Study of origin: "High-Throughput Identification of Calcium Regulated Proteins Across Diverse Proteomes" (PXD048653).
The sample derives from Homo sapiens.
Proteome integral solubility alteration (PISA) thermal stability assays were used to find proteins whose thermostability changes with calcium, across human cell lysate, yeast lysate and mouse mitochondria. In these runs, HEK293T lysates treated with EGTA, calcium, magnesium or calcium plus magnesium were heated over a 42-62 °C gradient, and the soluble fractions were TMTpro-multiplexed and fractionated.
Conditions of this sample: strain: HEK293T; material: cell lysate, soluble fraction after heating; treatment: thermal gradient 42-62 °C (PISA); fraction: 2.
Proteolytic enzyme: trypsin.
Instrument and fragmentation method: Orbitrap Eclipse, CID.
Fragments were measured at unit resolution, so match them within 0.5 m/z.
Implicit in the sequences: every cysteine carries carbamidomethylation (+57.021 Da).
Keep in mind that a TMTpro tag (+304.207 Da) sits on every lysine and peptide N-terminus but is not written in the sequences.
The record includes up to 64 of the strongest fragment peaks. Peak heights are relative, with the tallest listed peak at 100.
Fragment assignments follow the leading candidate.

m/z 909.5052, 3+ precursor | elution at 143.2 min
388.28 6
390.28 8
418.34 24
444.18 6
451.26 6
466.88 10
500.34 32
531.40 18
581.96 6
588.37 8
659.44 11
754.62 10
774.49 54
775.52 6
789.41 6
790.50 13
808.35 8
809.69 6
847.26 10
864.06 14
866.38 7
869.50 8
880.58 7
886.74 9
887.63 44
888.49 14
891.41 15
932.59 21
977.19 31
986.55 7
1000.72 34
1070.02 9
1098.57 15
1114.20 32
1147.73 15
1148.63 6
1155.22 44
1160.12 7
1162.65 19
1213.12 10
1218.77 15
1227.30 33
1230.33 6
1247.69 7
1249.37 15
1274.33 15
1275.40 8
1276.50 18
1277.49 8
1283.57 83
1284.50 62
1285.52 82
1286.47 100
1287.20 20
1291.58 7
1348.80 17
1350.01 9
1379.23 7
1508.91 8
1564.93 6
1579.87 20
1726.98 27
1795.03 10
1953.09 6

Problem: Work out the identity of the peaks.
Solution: 390.28: a1, 418.34: b1, 466.88: y5++, 500.34: y4, 531.40: b2, 581.96: y7++, 588.37: b3, 659.44: b4, 774.49: b5, 775.52: b5 13C, 790.50: y11++, 864.06: y12++, 869.50: b6-H2O, 887.63: b6, 888.49: b6 13C, 932.59: y5, 977.19: y14++, 1000.72: b7, 1070.02: y16++, 1098.57: y17++, 1114.20: b15++, 1147.73: b8, 1148.63: b8 13C, 1155.22: y18++, 1162.65: y7 or b16++, 1218.77: b9, 1227.30: b17++, 1276.50: b18++, 1348.80: y9, 1508.91: y10, 1564.93: b12, 1579.87: y11, 1726.98: y12, 1795.03: b14, 1953.09: y14

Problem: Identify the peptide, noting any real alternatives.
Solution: ILGADLIFACGETEKPEVR 99%

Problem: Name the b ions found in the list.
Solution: b1, b2, b3, b4, b5, b6, b7, b8, b9, b12, b14, b15, b17 and b18.

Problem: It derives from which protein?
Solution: Microtubule-actin cross-linking factor 1, isoforms 6/7 (MACF1, O94854), residues 2193 to 2211.

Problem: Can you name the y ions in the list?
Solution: y4, y5, y7, y9, y10, y11, y12, y14, y16, y17 and y18.